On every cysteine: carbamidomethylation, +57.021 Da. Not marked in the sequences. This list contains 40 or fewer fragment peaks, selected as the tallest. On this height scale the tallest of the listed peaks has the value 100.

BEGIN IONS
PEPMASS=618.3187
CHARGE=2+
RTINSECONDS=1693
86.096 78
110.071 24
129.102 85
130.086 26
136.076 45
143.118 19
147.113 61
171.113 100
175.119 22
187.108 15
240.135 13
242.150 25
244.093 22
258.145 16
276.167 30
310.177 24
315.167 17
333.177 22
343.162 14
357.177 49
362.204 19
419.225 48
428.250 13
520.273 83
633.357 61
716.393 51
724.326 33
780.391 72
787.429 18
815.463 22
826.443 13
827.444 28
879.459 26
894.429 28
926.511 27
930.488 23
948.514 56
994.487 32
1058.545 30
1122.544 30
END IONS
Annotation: [(147.113, "y1 +K"), (362.204, "y3 +SQ"), (419.225, "y4 +G"), (520.273, "y5 +T"), (633.357, "y6 +I"), (780.391, "y7 +M(ox)"), (879.459, "y8 +V"), (994.487, "y9 +D"), (1122.544, "y11 +GA"), (171.113, "b2 +LG"), (242.150, "b3 +A"), (357.177, "b4 +D"), (129.102, "y1-18"), (130.086, "y1-17"), (258.145, "y2-17"), (716.393, "y7-64"), (815.463, "y8-64"), (930.488, "y9-64"), (1058.545, "y11-64"), (143.118, "a2"), (244.093, "int(GAD)"), (343.162, "int(GADV)"), (86.096, "immonium L/I")]
Ranked matches:
1. LGADVM(ox)ITGSQK, 99%
Mods: oxidation on M6 | Monoisotopic mass: 1234.6227 Da | Error: +0.1 ppm | Intensity explained: 70% | Backbone bonds with an ion: 10 of 11 | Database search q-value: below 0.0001 | Observed mass: 1234.623 Da

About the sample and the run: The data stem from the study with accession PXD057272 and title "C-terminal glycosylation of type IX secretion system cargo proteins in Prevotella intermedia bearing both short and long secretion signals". The sample under study is from Prevotella intermedia ATCC 25611 = DSM 20706. Conditions of this sample: strain: ATCC 25611; medium: brain-heart infusion and tryptic soy broth with hemin, vitamin K and cysteine; time: 24 h growth. Protein digestion was performed with trypsin. The instrument used was Orbitrap Fusion Lumos.